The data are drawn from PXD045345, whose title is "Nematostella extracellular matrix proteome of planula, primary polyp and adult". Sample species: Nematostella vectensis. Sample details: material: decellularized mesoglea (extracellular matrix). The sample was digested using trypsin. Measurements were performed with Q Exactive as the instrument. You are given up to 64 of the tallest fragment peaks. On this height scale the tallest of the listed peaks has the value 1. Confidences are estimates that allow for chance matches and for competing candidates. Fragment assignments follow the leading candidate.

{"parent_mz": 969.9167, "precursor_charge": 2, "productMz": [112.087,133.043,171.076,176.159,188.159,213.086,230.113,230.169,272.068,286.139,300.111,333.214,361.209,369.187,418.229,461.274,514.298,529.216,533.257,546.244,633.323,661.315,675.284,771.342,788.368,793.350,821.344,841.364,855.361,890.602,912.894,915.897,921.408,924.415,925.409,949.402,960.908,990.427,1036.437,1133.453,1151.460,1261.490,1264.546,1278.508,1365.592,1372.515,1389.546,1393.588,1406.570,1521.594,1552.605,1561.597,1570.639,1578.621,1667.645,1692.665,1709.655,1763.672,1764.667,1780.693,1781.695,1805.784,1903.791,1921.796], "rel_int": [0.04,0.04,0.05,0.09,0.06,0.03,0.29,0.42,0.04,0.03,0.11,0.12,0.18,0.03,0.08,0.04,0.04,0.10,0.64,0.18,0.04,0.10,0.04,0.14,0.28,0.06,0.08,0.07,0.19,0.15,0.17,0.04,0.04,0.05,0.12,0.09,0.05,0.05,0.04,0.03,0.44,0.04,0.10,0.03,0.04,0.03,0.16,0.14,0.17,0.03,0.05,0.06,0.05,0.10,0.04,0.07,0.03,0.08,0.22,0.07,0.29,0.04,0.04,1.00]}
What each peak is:
b3: 533.257
b8: 1151.460
whole tag: 230.169
y2: 230.113
y6: 788.368
b12^2: 855.361
y4: 546.244
b1: 361.209
y11: 1406.570
y11-NH3: 1389.546
y6-NH3: 771.342
b10: 1393.588
a1: 333.214
b9: 1264.546
y4-NH3: 529.216
b4: 661.315
y13: 1578.621
b6: 949.402
b5: 821.344
b2: 418.229
y13-NH3: 1561.597
a5: 793.350
precursor-H2O^2: 960.908
y8: 990.427
a10: 1365.592
a6: 921.408
y5: 675.284
b7: 1036.437
Imm-C(cam): 133.043
Imm-R-NH3: 112.087
a4: 633.323
y10-NH3: 1261.490
y10: 1278.508
y3-NH3: 369.187
y2-NH3: 213.086
y12: 1521.594
b8-H2O: 1133.453
Leading candidate: [TMT6plex]-MGDQC[Carbamidomethyl]QSDIEC[Carbamidomethyl]RPN
Conf.: confident
Molecular formula: C72[13C]4H124N23[15N]O29S3
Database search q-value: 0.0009
From protein: WAP domain-containing protein (NEMVEDRAFT_v1g113727, A7SCV5)
Location: 183-196
Taxon: Nematostella vectensis
Cleavage: one end was not made by the enzyme
Order not shown by the fragments: C11-R12, P13-N14